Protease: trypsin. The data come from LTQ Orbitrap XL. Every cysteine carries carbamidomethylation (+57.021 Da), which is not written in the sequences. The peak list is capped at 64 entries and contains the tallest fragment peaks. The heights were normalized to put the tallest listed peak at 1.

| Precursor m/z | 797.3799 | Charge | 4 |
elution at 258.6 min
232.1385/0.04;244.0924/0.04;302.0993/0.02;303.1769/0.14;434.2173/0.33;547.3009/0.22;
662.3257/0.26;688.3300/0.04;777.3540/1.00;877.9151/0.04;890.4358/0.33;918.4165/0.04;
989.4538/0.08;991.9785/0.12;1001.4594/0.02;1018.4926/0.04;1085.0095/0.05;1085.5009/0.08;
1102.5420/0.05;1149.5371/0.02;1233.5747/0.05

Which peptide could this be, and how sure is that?
DKLEAMTEALMKYETIDADQIDDIMAGR, probability 99%

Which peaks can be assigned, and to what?
232.1385 is y2, 303.1769 is y3, 434.2173 is y4, 547.3009 is y5, 662.3257 is y6, 777.3540 is y7, 890.4358 is y8, 1018.4926 is y9, 688.3300 is b6, 918.4165 is b8, 989.4538 is b9, 1102.5420 is b10, 1233.5747 is b11, 877.9151 is b15++, 991.9785 is b17++, 1085.0095 is b19++, 1001.4594 is y9-NH3, 1085.5009 is b10-NH3, 244.0924 is int(DQ), 302.0993 is int(DAD)

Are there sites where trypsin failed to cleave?
Missed sites: 2, after K2 and K12.

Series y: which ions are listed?
y2, y3, y4, y5, y6, y7, y8 and y9.